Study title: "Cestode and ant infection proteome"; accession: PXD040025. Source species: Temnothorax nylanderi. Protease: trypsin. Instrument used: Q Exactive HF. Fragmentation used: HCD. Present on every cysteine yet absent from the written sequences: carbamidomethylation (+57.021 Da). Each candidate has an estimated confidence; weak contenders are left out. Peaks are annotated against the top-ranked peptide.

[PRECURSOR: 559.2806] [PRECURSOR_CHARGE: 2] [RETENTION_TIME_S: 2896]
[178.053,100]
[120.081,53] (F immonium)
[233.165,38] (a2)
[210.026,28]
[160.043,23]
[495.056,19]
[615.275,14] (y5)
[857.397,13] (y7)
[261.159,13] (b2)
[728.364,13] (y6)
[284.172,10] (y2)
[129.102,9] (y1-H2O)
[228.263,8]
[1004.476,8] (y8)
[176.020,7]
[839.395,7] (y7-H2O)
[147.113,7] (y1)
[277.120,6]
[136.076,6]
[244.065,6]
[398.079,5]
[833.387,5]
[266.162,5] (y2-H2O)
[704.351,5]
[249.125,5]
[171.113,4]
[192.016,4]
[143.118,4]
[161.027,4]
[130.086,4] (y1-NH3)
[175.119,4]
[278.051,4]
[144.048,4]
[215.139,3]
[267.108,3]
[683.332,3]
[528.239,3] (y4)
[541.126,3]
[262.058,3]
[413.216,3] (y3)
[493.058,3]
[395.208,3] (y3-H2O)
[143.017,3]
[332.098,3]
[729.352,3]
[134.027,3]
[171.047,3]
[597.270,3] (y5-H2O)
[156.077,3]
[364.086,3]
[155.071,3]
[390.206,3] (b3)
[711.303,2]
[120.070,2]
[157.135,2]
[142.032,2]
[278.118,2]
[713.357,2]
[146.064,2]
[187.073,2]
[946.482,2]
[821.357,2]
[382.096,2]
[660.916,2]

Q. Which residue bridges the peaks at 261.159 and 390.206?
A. Peak-to-peak difference 129.047; matches glutamate (E), residue mass 129.043.

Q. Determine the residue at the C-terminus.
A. K (lysine).

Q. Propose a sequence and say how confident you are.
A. LFEISDEHK
Confidence: secure

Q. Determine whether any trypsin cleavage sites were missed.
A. No.

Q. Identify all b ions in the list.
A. b2 and b3.

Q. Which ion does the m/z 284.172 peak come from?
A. The ion y2 accounts for m/z 284.172: the last 2 residues (HK), charge 1+.

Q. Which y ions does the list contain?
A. y1, y2, y3, y4, y5, y6, y7 and y8.